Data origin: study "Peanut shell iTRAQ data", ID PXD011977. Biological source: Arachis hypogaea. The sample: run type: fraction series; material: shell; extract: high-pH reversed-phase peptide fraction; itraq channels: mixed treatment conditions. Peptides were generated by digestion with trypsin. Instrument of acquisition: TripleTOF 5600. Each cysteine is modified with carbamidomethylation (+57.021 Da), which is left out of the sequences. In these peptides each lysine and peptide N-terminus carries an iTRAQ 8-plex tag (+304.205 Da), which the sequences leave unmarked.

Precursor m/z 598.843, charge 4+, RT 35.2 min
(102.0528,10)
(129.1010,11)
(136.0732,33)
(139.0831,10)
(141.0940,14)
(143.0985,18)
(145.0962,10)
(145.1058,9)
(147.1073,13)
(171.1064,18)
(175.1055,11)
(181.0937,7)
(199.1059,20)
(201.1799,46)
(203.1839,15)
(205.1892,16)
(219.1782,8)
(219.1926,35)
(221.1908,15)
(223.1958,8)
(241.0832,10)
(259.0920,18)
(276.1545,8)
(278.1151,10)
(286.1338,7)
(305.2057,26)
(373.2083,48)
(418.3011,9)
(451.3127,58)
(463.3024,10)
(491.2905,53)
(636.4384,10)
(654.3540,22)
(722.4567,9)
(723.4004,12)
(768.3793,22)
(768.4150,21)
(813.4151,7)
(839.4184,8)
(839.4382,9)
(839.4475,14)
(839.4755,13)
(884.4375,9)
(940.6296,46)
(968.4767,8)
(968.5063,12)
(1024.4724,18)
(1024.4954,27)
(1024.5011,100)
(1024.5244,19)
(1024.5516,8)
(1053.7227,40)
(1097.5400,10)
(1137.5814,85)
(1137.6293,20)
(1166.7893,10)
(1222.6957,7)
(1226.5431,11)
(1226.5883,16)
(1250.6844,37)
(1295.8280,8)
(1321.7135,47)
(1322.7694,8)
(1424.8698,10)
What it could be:
1. WYNAEEEILGKK | 0.99
Formula: C89[13C]21H174N25[15N]3O30 | Theoretical neutral mass: 2391.3566 Da | Intensity explained: 28% | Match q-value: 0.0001
Annotated peaks: E immonium = 102.0528; Y immonium = 136.0732; y1 = 451.3127; a1 = 463.3024; b1 = 491.2905; b2 = 654.3540; b3 = 768.3793; b4 = 839.4382; y3 = 940.6296; b5 = 968.4767; y4 = 1053.7227; b6 = 1097.5400; y5 = 1166.7893; b7 = 1226.5431; y6 = 1295.8280; y7 = 1424.8698